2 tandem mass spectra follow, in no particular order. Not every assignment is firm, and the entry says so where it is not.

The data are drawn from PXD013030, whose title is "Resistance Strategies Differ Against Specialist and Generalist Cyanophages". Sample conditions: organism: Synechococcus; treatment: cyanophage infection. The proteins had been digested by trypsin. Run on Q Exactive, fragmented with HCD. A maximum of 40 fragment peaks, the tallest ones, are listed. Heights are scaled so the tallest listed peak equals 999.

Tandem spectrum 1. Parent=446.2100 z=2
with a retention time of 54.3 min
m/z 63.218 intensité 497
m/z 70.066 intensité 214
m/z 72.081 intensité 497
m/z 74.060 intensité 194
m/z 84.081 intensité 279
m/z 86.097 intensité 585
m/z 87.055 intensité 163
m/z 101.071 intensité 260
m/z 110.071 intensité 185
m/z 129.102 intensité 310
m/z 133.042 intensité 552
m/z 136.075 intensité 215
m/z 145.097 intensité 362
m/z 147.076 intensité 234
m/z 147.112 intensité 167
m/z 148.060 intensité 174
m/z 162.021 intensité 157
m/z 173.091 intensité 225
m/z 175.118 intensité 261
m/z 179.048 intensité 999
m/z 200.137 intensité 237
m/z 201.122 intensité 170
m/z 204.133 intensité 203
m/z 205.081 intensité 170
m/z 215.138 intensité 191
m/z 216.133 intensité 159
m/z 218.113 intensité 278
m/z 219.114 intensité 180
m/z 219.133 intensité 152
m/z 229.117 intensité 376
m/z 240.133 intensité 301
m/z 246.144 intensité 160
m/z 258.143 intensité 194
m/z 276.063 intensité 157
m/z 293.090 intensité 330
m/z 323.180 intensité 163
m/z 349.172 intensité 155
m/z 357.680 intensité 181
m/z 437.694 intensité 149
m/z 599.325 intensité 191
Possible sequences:
1. KGHYLNC(cam) (80%)
Precursor neutral mass: 890.405 Da
Peak identities:
m/z 63.218 intensité 497 "unassigned"
m/z 70.066 intensité 214 "unassigned"
m/z 72.081 intensité 497 "unassigned"
m/z 74.060 intensité 194 "unassigned"
m/z 84.081 intensité 279 "Imm-K-NH3"
m/z 86.097 intensité 585 "Imm-L/I"
m/z 87.055 intensité 163 "Imm-N"
m/z 101.071 intensité 260 "unassigned"
m/z 110.071 intensité 185 "Imm-H"
m/z 129.102 intensité 310 "unassigned"
m/z 133.042 intensité 552 "Imm-C(cam)"
m/z 136.075 intensité 215 "Imm-Y"
m/z 145.097 intensité 362 "unassigned"
m/z 147.076 intensité 234 "unassigned"
m/z 147.112 intensité 167 "unassigned"
m/z 148.060 intensité 174 "unassigned"
m/z 162.021 intensité 157 "unassigned"
m/z 173.091 intensité 225 "unassigned"
m/z 175.118 intensité 261 "unassigned"
m/z 179.048 intensité 999 "y1"
m/z 200.137 intensité 237 "unassigned"
m/z 201.122 intensité 170 "unassigned"
m/z 204.133 intensité 203 "unassigned"
m/z 205.081 intensité 170 "unassigned"
m/z 215.138 intensité 191 "unassigned"
m/z 216.133 intensité 159 "unassigned"
m/z 218.113 intensité 278 "unassigned"
m/z 219.114 intensité 180 "unassigned"
m/z 219.133 intensité 152 "unassigned"
m/z 229.117 intensité 376 "unassigned"
m/z 240.133 intensité 301 "unassigned"
m/z 246.144 intensité 160 "unassigned"
m/z 258.143 intensité 194 "unassigned"
m/z 276.063 intensité 157 "y2-NH3"
m/z 293.090 intensité 330 "y2"
m/z 323.180 intensité 163 "b3"
m/z 349.172 intensité 155 "unassigned"
m/z 357.680 intensité 181 "unassigned"
m/z 437.694 intensité 149 "precursor-NH3²⁺"
m/z 599.325 intensité 191 "b5"

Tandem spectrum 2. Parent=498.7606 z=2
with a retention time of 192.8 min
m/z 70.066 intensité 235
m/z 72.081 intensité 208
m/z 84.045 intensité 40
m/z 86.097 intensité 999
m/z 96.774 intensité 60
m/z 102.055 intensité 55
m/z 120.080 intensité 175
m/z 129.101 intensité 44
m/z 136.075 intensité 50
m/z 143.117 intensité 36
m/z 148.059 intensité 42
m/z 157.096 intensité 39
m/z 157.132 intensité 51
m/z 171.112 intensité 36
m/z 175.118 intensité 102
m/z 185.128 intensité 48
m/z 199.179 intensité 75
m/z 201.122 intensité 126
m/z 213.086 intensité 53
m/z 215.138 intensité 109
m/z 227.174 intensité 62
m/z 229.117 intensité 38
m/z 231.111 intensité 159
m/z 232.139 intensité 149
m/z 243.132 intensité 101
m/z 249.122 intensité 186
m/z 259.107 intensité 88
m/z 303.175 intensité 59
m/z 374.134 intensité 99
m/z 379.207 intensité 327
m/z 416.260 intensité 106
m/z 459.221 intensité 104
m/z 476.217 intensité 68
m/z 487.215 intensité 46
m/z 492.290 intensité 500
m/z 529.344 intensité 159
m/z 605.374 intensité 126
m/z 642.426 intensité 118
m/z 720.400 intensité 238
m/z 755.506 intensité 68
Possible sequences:
1. EFDILFGR (80%)
2. EFDIIFGR (15%)
Precursor neutral mass: 995.507 Da
Peak identities for the leading candidate:
m/z 70.066 intensité 235 "unassigned"
m/z 72.081 intensité 208 "unassigned"
m/z 84.045 intensité 40 "Imm-E-H2O"
m/z 86.097 intensité 999 "Imm-L/I"
m/z 96.774 intensité 60 "unassigned"
m/z 102.055 intensité 55 "a1"
m/z 120.080 intensité 175 "Imm-F"
m/z 129.101 intensité 44 "unassigned"
m/z 136.075 intensité 50 "unassigned"
m/z 143.117 intensité 36 "unassigned"
m/z 148.059 intensité 42 "unassigned"
m/z 157.096 intensité 39 "unassigned"
m/z 157.132 intensité 51 "unassigned"
m/z 171.112 intensité 36 "unassigned"
m/z 175.118 intensité 102 "y1"
m/z 185.128 intensité 48 "unassigned"
m/z 199.179 intensité 75 "internal-IL-CO"
m/z 201.122 intensité 126 "internal-DI-CO"
m/z 213.086 intensité 53 "unassigned"
m/z 215.138 intensité 109 "unassigned"
m/z 227.174 intensité 62 "internal-IL"
m/z 229.117 intensité 38 "internal-DI"
m/z 231.111 intensité 159 "unassigned"
m/z 232.139 intensité 149 "y2"
m/z 243.132 intensité 101 "unassigned"
m/z 249.122 intensité 186 "a2"
m/z 259.107 intensité 88 "b2-H2O"
m/z 303.175 intensité 59 "unassigned"
m/z 374.134 intensité 99 "b3-H2O"
m/z 379.207 intensité 327 "y3"
m/z 416.260 intensité 106 "unassigned"
m/z 459.221 intensité 104 "unassigned"
m/z 476.217 intensité 68 "unassigned"
m/z 487.215 intensité 46 "b4-H2O"
m/z 492.290 intensité 500 "y4"
m/z 529.344 intensité 159 "unassigned"
m/z 605.374 intensité 126 "y5"
m/z 642.426 intensité 118 "unassigned"
m/z 720.400 intensité 238 "y6"
m/z 755.506 intensité 68 "unassigned"